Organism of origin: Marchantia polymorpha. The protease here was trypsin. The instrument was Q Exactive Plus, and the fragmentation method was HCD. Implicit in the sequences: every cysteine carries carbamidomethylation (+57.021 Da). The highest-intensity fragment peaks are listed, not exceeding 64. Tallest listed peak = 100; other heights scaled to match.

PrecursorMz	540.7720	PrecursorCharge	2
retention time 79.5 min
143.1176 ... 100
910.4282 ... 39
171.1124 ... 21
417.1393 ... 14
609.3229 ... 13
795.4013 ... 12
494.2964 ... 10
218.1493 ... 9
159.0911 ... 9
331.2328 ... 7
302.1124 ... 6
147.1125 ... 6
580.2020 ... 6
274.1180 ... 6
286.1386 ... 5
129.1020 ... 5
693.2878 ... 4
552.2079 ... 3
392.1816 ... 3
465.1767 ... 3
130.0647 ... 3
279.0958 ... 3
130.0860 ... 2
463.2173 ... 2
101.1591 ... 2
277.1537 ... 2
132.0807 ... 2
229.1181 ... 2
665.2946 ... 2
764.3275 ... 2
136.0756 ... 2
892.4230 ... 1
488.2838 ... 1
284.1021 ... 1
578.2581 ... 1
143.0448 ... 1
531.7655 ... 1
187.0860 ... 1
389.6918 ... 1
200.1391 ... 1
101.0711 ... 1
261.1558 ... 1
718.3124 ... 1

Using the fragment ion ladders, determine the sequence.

The neutral mass of the precursor (m/z 540.7720, 2+) is 1079.529 Da.

y series, C-terminal end first, starting from the mass of water plus a proton (19.018):
y1 147.1125: +128.0947 = K
y2 218.1493: +71.0368 = A
y3 331.2328: +113.0835 = L/I
y4 494.2964: +163.0636 = Y
y5 609.3229: +115.0265 = D
y6 795.4013: +186.0784 = W
y7 910.4282: +115.0269 = D
From the last y ion up to MH+: 170.11 = tentatively A + V, or G + L/I, order unknown

b ladder as read from the N-terminus, with a proton (1.007) as the base:
b2 171.1124: +170.1051 = tentatively A + V, or G + L/I, order unknown
b3 286.1386: +115.0262 = D

Sequence with mass gaps: {170.1051}DWDYLAK. Read L as L or I.

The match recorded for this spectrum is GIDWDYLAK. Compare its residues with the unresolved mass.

GI accounts for the 170.1051 gap (calc. 170.106).
Its calculated mass is 1079.529 Da, and the precursor gives 1079.529.

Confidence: almost certain
Fragment assignments:
- y1, 147.1125
- y2, 218.1493
- y3, 331.2328
- y4, 494.2964
- y5, 609.3229
- y6, 795.4013
- y7, 910.4282
- b2, 171.1124
- b3, 286.1386
- y1-H2O, 129.1020
- y1-NH3, 130.0860
- y2-H2O, 200.1391
- y6-NH3++, 389.6918
- y7-H2O, 892.4230
- a2, 143.1176
- p-H2O++, 531.7655
- internal-ID, 229.1181
- internal-DW-CO, 274.1180
- internal-YL, 277.1537
- internal-DY, 279.0958
- internal-DW, 302.1124
- internal-DYL, 392.1816
- internal-DWD, 417.1393
- internal-DYLA, 463.2173
- internal-WDY, 465.1767
- internal-WDYL, 578.2581
- internal-DWDY, 580.2020
- Y immonium, 136.0756
- W immonium, 159.0911